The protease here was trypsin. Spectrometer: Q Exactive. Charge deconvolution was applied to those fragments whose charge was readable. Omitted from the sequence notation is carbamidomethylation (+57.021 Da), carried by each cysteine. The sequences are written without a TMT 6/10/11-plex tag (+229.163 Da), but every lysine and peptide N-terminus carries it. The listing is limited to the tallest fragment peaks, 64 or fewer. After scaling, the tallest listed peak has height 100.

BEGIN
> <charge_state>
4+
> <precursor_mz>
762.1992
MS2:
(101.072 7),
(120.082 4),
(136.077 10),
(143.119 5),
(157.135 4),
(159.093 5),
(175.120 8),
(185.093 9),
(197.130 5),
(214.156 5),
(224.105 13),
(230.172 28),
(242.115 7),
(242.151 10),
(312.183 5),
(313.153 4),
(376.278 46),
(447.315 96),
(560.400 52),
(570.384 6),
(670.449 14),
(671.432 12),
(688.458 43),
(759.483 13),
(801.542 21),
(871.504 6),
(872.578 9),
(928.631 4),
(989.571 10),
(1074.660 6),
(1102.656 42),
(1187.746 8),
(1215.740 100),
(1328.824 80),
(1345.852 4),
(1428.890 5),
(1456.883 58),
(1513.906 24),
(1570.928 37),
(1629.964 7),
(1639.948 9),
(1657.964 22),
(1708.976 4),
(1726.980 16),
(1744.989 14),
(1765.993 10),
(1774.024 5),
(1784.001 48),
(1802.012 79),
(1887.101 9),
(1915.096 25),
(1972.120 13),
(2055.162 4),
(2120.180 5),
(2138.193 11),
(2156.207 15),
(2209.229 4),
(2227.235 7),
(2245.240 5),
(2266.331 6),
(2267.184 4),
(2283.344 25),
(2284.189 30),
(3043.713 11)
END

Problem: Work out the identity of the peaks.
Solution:
- 376.278: y1
- 447.315: y2
- 560.400: y3
- 688.458: y4
- 801.542: y5
- 872.578: y6
- 759.483: b3
- 989.571: b5
- 1102.656: b6
- 1215.740: b7
- 1328.824: b8
- 1456.883: b9
- 1513.906: b10
- 1570.928: b11
- 1657.964: b12
- 1744.989: b13
- 1802.012: b14
- 1915.096: b15
- 1972.120: b16
- 2245.240: b19
- 670.449: y4-H2O
- 671.432: y4-NH3
- 871.504: b4-NH3
- 1639.948: b12-H2O
- 1726.980: b13-H2O
- 1784.001: b14-H2O
- 2055.162: b17-H2O
- 2156.207: b18-H2O
- 2227.235: b19-H2O
- 1074.660: a6
- 1187.746: a7
- 1428.890: a9
- 1629.964: a12
- 1774.024: a14
- 1887.101: a15
- 214.156: int(IQ-CO)
- 242.151: int(IQ)
- 101.072: Q immonium
- 230.172: whole tag

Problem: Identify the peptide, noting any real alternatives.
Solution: GKDETLLIQGGSSGIGTTAIQIAK, 99%